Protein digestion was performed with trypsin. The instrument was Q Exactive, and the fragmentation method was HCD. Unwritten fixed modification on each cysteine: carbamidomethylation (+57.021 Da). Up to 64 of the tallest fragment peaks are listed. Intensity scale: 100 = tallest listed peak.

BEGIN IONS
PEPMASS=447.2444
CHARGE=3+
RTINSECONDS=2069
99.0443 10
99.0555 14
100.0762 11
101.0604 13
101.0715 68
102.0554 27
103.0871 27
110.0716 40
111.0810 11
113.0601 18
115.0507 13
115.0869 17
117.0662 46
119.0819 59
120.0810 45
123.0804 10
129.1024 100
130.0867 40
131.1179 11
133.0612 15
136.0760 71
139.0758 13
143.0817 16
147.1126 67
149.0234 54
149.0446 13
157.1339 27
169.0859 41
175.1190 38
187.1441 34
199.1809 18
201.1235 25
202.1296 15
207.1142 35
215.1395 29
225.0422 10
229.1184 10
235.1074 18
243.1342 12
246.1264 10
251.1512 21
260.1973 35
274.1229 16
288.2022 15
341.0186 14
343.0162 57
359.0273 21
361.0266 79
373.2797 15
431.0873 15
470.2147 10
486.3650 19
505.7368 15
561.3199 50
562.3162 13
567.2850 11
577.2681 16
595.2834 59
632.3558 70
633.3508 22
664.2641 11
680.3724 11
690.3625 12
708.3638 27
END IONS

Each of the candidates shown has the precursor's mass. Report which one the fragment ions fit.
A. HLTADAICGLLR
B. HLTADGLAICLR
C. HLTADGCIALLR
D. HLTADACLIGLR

The answer is HLTADGLAICLR, option B. Matched b and y ions per candidate: 4 for A, 7 for B, 5 for C and 3 for D.

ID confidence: firm, 99%
Matched peaks: 175.1190 y1; 288.2022 y2; 561.3199 y4; 632.3558 y5; 251.1512 b2; 595.2834 b6; 708.3638 b7; 577.2681 b6-H2O; 690.3625 b7-H2O; 567.2850 a6; 680.3724 a7; 110.0716 imm. H